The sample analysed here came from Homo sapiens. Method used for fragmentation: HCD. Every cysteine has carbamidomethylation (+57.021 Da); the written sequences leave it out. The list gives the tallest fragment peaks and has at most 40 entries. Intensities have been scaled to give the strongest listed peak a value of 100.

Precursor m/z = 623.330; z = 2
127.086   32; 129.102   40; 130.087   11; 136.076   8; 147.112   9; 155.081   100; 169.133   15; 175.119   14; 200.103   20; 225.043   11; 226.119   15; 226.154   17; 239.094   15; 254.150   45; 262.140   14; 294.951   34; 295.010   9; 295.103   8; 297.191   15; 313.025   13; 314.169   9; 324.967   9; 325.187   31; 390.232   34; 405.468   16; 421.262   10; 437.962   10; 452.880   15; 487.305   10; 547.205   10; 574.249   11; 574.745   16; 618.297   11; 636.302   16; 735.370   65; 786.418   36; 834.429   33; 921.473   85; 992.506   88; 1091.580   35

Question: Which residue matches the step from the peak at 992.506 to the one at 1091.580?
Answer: Gap 99.074: valine (V), residue mass 99.068.

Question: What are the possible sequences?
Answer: GPVASVVMDKDK, probability 0.99

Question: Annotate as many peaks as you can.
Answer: a2 at 127.086 | y1-H2O at 129.102 | y1-NH3 at 130.087 | y1 at 147.112 | b2 at 155.081 | a3 at 226.154 | b3 at 254.150 | y2 at 262.140 | a4 at 297.191 | b4 at 325.187 | y3 at 390.232 | y5-H2O at 618.297 | y5 at 636.302 | y6 at 735.370 | y8 at 921.473 | y9 at 992.506 | y10 at 1091.580

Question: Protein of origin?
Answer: Speckle targeted PIP5K1A-regulated poly(A) polymerase (TUT1, Q9H6E5), residues 80 to 91.

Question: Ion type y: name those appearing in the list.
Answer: y1, y2, y3, y5, y6, y8, y9 and y10.

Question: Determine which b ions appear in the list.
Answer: b2, b3 and b4.